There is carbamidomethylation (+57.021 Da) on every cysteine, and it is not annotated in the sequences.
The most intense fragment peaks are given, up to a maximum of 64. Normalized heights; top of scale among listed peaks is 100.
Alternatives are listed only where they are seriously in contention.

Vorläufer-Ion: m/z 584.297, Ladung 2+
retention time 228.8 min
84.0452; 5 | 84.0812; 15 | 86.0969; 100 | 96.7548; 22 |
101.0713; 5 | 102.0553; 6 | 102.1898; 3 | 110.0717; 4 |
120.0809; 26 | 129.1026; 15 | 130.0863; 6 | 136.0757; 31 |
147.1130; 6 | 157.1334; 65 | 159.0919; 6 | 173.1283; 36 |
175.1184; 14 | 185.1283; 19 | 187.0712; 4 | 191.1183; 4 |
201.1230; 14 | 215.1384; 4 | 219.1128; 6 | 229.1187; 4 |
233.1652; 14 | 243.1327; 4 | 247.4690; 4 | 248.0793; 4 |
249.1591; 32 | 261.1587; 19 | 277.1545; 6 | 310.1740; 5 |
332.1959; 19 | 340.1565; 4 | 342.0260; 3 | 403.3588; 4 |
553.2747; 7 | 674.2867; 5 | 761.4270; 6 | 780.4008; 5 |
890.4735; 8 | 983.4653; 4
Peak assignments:
84.0452,E-H2O immonium
84.0812,K-NH3 immonium
86.0969,L/I immonium
102.0553,E immonium
129.1026,y1-H2O
130.0863,y1-NH3
136.0757,Y immonium
147.1130,y1
157.1334,a2
159.0919,W immonium
185.1283,b2
187.0712,internal GE
310.1740,y2
553.2747,y4
983.4653,y8
Top hit: ALGEMIGWYK
P(correct): 90%
Modifications: none
Formula: C55H82N12O14S
Theoretical neutral mass: 1166.5794 Da
Share of listed intensity explained: 52%
Backbone bonds with an ion: 4 of 9
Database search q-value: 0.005
Protein match: Prostaglandin reductase 1 (TRIADDRAFT_28673, B3S436)
Residues: 285-294
Precursor neutral mass: 1166.579 Da
Order not shown by the fragments: A1-L2, G3-I6, G7-W8

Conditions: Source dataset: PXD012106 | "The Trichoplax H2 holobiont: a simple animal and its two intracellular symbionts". The specimen is from Trichoplax sp. H2. Experimental condition: material: whole animals. The proteins had been digested by trypsin. The measurements used Q Exactive as the mass spectrometer and HCD for fragmentation.